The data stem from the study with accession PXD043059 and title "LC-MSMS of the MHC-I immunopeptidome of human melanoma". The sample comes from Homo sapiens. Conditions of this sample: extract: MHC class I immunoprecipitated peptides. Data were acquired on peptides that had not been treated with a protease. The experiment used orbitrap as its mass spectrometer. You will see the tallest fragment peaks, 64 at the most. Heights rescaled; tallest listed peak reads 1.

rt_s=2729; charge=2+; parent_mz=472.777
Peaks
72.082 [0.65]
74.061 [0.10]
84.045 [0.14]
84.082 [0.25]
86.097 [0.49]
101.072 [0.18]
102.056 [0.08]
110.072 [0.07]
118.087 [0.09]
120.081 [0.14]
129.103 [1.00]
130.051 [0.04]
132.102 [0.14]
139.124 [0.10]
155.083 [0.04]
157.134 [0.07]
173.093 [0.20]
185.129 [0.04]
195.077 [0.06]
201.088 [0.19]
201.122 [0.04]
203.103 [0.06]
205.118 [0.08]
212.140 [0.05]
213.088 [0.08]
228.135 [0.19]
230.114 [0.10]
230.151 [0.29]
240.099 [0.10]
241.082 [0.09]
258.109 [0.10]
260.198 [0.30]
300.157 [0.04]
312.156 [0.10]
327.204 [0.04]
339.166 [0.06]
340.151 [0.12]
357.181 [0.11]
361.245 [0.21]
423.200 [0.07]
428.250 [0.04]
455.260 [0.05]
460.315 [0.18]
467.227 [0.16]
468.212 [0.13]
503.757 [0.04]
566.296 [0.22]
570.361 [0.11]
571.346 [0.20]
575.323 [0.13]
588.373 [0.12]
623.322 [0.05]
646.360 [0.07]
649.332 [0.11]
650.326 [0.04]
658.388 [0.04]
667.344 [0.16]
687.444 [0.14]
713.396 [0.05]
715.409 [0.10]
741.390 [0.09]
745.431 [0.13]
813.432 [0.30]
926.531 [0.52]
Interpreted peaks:
132.102,y1
260.198,y2
361.245,y3
460.315,y4
588.373,y5
687.444,y6
258.109,b2
357.181,b3
570.361,y5-H2O
571.346,y5-NH3
240.099,b2-H2O
241.082,b2-NH3
339.166,b3-H2O
340.151,b3-NH3
467.227,b4-H2O
468.212,b4-NH3
566.296,b5-H2O
667.344,b6-H2O
101.072,a1
230.114,a2
201.122,internal VT
212.140,internal TK-H2O
228.135,internal VQ
230.151,internal TK
327.204,internal VQV
428.250,internal VQVT
72.082,Imm-V
74.061,Imm-T
84.045,Imm-E-H2O
84.082,Imm-K-NH3
86.097,Imm-L/I
102.056,Imm-E
Candidate: QEVQVTKI (99%)
Elemental formula: C41H73N11O14; Explained intensity: 56%; Source protein: Tubby-related protein 4 (TULP4, Q9NRJ4); Location: 824-831; Observed mass: 943.539 Da; Order not fixed by the main ion series: Q1-E2